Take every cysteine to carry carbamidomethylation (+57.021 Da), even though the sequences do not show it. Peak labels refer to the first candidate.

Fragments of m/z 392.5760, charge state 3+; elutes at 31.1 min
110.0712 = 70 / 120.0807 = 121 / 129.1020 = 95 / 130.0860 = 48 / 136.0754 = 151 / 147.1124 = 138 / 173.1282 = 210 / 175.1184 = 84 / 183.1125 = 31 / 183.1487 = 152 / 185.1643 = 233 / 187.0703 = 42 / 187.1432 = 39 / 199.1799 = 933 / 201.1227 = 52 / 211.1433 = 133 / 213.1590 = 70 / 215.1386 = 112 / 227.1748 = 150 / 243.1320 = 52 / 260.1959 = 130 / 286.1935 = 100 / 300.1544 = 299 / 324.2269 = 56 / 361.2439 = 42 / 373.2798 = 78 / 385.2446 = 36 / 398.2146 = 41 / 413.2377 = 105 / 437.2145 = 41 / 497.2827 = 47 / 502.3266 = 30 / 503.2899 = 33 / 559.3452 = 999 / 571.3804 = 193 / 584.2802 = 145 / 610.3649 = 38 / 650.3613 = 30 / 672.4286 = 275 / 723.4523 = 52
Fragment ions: 147.1124 [y1] | 398.2146 [y4] | 497.2827 [y5] | 610.3649 [y6] | 723.4523 [y7] | 243.1320 [b2] | 129.1020 [y1-H2O] | 130.0860 [y1-NH3] | 215.1386 [a2] | 110.0712 [immonium H]
Match: LEPIIIVGHGK
Confidence in the match: 0.90
Other candidates: none close
Mods: none; Error: -1.0 ppm; Intensity explained: 12%; Neutral mass: 1174.706 Da; Order taken from the database: L1-E2, P3-I4, G8-G10

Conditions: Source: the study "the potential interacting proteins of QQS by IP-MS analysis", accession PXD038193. The origin of the sample is Arabidopsis thaliana. Recorded for this sample: material: anthers; time: flower stage 12-15; genotype: wild type; extract: anti-FLAG immunoprecipitation. Enzyme: trypsin. Instrument: LTQ, HCD.